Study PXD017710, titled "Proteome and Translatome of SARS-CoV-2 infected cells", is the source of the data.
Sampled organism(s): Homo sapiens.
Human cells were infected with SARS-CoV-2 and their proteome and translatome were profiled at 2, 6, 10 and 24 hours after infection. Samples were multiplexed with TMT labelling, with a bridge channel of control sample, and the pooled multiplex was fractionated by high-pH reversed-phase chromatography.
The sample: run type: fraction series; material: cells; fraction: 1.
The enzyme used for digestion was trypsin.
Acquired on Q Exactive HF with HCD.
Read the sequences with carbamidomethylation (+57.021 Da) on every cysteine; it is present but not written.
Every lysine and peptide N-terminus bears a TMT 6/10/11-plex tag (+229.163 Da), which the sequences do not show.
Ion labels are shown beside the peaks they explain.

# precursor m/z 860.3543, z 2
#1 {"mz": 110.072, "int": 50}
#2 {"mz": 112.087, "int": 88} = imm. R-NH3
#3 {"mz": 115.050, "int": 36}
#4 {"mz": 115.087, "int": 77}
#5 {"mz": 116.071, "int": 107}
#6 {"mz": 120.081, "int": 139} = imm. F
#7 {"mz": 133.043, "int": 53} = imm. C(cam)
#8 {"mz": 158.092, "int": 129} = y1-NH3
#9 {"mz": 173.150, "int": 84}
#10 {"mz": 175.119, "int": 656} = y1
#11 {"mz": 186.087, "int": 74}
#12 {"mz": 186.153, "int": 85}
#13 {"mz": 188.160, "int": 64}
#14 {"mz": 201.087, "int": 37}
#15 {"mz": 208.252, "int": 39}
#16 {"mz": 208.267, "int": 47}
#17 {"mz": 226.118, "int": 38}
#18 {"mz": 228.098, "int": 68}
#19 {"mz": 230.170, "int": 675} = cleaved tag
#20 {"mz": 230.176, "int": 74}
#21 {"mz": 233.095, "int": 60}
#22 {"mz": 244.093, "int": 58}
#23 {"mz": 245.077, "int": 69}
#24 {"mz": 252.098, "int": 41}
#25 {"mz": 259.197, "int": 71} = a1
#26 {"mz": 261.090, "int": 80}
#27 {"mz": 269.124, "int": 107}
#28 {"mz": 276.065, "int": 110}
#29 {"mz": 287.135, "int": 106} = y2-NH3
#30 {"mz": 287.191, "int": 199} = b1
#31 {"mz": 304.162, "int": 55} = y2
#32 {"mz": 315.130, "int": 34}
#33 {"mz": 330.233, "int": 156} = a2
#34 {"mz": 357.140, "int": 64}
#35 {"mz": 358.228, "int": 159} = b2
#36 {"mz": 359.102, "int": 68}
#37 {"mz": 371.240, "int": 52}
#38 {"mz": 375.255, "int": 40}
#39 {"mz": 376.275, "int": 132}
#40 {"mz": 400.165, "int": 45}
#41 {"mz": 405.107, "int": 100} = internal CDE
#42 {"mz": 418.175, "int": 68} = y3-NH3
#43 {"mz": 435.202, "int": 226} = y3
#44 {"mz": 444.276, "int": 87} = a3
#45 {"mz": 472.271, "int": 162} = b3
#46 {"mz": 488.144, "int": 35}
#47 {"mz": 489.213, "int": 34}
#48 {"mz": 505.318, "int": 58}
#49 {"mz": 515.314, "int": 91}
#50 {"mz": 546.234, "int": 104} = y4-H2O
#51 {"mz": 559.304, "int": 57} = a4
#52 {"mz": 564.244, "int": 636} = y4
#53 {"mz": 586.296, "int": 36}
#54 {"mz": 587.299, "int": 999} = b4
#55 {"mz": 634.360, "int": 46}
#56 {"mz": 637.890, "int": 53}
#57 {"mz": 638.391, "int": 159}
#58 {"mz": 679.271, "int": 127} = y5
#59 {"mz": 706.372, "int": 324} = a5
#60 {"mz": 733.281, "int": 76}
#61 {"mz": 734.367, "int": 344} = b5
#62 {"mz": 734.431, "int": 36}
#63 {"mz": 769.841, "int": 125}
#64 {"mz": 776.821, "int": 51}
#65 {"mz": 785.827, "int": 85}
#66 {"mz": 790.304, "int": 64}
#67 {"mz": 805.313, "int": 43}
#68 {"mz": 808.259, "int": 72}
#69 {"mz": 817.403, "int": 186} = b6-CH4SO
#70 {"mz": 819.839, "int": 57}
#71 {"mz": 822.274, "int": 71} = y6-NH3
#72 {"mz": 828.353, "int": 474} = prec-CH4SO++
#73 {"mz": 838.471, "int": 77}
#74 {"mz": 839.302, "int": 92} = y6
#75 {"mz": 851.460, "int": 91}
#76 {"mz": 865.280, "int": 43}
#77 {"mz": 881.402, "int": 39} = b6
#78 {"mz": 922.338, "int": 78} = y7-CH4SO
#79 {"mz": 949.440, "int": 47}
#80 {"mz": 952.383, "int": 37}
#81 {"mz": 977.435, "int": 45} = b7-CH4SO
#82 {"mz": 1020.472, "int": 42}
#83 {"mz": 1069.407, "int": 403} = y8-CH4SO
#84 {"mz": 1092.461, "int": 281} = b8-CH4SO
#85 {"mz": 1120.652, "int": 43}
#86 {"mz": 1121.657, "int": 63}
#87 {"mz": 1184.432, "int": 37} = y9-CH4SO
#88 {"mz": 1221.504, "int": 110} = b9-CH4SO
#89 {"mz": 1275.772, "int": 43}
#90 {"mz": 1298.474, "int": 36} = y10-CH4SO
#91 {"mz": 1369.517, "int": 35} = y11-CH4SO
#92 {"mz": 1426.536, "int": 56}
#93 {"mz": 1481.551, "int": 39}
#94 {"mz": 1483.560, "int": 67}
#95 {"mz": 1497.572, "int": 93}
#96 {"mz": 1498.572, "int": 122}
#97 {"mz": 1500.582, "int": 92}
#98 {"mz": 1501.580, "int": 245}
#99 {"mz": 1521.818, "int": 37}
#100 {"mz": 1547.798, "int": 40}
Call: GANDFM(ox)CDEMER (confident)
Modifications: oxidation on M6; Theoretical neutral mass: 1718.6901 Da; Error: +2.3 ppm; Bond coverage: 11 of 11; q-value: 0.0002